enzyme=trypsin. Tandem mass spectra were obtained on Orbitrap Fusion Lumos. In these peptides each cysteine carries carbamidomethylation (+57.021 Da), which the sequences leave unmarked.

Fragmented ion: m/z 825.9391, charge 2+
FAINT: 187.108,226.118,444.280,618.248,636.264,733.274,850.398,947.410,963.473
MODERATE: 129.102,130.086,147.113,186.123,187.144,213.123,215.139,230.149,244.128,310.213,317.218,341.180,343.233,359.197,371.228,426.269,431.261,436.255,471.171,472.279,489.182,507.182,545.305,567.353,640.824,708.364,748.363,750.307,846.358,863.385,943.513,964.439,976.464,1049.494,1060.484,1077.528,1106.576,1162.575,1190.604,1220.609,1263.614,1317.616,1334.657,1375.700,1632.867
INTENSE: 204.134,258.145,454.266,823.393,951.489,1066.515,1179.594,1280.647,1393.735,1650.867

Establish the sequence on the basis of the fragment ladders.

A neutral mass of 1649.864 Da follows from the precursor at m/z 825.9391 with charge 2+.

The y-ion series, read from the C-terminus, with a start of 19.018 (water plus a proton):
y1 147.113: +128.095 = K
y2 204.134: +57.021 = G
y3 317.218: +113.084 = L/I
y4 431.261: +114.043 = N
y5 545.305: +114.044 = N
y6 708.364: +163.059 = Y
y7 823.393: +115.029 = D
y8 951.489: +128.096 = K
y9 1066.515: +115.026 = D
y10 1179.594: +113.079 = L/I
y11 1280.647: +101.053 = T
y12 1393.735: +113.088 = L/I
Subtract the last y ion from the whole peptide (MH+): 257.14 = maybe A + W, or E + K, or R + T; order not shown

For the b series, read from the N-terminus and start from a proton (1.007):
b ion 258.145: +257.138 = maybe E + K, or R + T; order not shown
b ion 371.228: +113.083 = L/I
b ion 472.279: +101.051 = T
b ion 943.513: +471.234 = a gap, left open
b ion 1106.576: +163.063 = Y
b ion 1220.609: +114.033 = N
b ion 1334.657: +114.048 = N
Step from the last b ion to MH+ less water: 298.20 = a gap, left open

Combined: <gap 257.138>LTLDKDYNNLGK. These steps give only the mass of each gap. I and L are not distinguished.

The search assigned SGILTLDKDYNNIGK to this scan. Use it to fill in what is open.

Gap 257.138 -> SGI (257.138)
Whole peptide: calculated 1649.862 Da, measured 1649.864.

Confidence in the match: near certain
Fragment ions:
147.113 y1
204.134 y2
317.218 y3
431.261 y4
545.305 y5
708.364 y6
823.393 y7
951.489 y8
1066.515 y9
1179.594 y10
1280.647 y11
640.824 y11^2
1393.735 y12
258.145 b3
371.228 b4
472.279 b5
943.513 b9
1106.576 b10
1220.609 b11
1334.657 b12
129.102 y1-H2O
130.086 y1-NH3
186.123 y2-H2O
187.108 y2-NH3
1049.494 y9-NH3
1162.575 y10-NH3
1263.614 y11-NH3
454.266 b5-H2O
567.353 b6-H2O
230.149 a3
343.233 a4
444.280 a5
1650.867 precursor
187.144 int LT-CO
215.139 int LT
244.128 int DK
507.182 int DYNN